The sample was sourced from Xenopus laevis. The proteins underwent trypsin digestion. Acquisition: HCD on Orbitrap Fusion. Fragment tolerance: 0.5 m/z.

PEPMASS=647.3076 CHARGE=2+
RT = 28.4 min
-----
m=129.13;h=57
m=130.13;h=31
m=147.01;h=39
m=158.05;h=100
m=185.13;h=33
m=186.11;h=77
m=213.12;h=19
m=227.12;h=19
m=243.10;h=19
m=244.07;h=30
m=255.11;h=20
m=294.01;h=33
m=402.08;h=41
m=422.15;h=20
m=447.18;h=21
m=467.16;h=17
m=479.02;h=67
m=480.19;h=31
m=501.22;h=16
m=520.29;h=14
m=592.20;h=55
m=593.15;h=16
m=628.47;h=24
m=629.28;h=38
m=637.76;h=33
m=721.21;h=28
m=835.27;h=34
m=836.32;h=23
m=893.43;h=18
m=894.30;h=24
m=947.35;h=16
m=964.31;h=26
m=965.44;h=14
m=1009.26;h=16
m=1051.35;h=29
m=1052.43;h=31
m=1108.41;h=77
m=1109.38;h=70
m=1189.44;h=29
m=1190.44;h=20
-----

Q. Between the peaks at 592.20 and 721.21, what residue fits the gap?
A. The interval measures 129.01 and matches glutamate (E), residue mass 129.04.

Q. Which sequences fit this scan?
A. NAGSENEIGGAFK
Posterior probability: 0.99

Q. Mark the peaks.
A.
* 147.01 = y1
* 158.05 = a2
* 186.11 = b2
* 243.10 = b3
* 294.01 = y2
* 422.15 = y4
* 479.02 = y5
* 592.20 = y6
* 593.15 = y6 M+1
* 721.21 = y7
* 835.27 = y8
* 836.32 = y8 M+1
* 947.35 = y9-NH3
* 964.31 = y9
* 965.44 = y9 M+1
* 1051.35 = y10
* 1108.41 = y11

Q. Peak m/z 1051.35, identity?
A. m/z: 1051.35 | Ion: y10 | Description: the last 10 residues (SENEIGGAFK), charge 1+